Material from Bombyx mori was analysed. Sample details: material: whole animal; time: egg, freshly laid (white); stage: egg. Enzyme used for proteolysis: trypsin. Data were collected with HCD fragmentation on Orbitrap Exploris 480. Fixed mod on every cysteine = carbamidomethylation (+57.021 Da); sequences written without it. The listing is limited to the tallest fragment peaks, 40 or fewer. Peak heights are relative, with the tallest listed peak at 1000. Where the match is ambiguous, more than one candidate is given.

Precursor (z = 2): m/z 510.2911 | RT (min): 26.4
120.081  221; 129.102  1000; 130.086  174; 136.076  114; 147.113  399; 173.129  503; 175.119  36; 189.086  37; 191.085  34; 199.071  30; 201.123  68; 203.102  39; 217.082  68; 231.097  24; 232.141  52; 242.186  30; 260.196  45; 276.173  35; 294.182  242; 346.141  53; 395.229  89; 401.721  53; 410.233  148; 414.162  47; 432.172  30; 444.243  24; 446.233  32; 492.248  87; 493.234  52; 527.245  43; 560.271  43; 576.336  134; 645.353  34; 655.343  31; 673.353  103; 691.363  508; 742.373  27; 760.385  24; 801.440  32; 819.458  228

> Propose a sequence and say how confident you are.
SLKDGTGTIK
Conf.: secure, 99%
Competing matches: n/a

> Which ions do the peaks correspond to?
y1-H2O 129.102; y1-NH3 130.086; y1 147.113; a2 173.129; b2 201.123; y2-H2O 242.186; y2 260.196; y8-NH3(2+) 401.721; y8(2+) 410.233; b4 444.243; y6 576.336; y7-H2O 673.353; y7 691.363; b8-H2O 742.373; b8 760.385; y8-H2O 801.440; y8 819.458

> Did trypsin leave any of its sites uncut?
Cleavage was missed after K3, for a total of 1.